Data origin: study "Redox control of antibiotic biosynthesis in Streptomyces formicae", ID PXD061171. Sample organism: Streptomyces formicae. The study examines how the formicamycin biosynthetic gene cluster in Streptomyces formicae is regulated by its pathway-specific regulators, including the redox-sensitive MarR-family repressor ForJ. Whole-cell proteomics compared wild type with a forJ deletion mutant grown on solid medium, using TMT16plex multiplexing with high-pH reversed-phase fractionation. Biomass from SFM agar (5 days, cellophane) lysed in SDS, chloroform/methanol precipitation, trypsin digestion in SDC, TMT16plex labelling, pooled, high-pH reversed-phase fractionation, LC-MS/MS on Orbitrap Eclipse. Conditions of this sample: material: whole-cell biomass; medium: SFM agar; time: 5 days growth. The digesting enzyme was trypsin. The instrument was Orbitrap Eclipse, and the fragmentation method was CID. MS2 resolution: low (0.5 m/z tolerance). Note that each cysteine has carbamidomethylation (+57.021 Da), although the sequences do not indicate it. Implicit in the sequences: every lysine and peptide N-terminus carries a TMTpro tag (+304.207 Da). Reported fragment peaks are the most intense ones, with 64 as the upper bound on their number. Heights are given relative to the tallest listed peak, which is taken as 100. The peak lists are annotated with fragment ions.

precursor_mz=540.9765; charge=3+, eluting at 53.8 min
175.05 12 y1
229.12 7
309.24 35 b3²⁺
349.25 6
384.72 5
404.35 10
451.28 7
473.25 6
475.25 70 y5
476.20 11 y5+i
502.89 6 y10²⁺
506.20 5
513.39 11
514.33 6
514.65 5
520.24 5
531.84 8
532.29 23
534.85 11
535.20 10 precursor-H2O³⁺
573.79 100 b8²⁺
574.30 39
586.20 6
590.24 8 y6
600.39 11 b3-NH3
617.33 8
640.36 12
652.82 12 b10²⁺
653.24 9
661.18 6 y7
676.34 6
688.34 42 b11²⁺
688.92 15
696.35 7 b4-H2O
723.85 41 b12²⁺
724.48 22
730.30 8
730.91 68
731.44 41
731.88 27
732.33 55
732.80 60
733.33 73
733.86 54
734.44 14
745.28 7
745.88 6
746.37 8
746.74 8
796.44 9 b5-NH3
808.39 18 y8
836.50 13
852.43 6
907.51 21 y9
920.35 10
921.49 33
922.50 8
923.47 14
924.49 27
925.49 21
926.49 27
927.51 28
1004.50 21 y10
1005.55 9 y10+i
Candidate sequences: {"GVRPVFADSAAAR": 0.99}
PTMs: only the fixed ones; Elemental formula: C65[13C]7H118N20[15N]2O20; Organism: Streptomyces formicae; Observed mass: 1619.908 Da; Stretches of unproven order: G1-R3, S9-A10